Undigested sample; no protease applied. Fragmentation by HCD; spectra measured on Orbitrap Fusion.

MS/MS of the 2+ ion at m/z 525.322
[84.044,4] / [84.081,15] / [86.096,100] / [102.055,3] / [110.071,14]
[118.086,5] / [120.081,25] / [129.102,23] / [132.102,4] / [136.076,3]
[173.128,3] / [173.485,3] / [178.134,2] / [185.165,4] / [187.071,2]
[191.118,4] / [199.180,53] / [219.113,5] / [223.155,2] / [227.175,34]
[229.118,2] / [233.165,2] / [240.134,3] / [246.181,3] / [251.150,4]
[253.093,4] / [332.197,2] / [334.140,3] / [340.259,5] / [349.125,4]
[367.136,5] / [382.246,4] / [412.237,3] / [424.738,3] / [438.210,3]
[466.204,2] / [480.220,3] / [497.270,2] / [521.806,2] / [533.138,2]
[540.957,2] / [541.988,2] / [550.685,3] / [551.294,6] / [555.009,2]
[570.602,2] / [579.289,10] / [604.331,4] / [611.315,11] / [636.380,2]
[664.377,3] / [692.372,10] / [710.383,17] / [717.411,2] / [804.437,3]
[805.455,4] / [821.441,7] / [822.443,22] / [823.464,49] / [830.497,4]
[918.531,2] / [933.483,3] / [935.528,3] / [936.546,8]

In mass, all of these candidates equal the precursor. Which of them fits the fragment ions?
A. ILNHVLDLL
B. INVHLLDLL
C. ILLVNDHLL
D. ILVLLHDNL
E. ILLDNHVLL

C, which is ILLVNDHLL. Count the b and y ions that match: 7 for A, 4 for B, 11 for C, 7 for D and 9 for E.

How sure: almost certain
Ions assigned:
86.096 → immonium L/I
110.071 → immonium H
132.102 → y1
199.180 → a2
223.155 → int. HL-CO
227.175 → b2
240.134 → y4-H2O++
251.150 → int. HL
253.093 → int. DH
340.259 → b3
367.136 → int. NDH
382.246 → y3
412.237 → y7++
466.204 → int. VNDH
480.220 → int. NDHL
497.270 → y4
611.315 → y5
692.372 → y6-H2O
710.383 → y6
805.455 → b7
823.464 → y7
936.546 → y8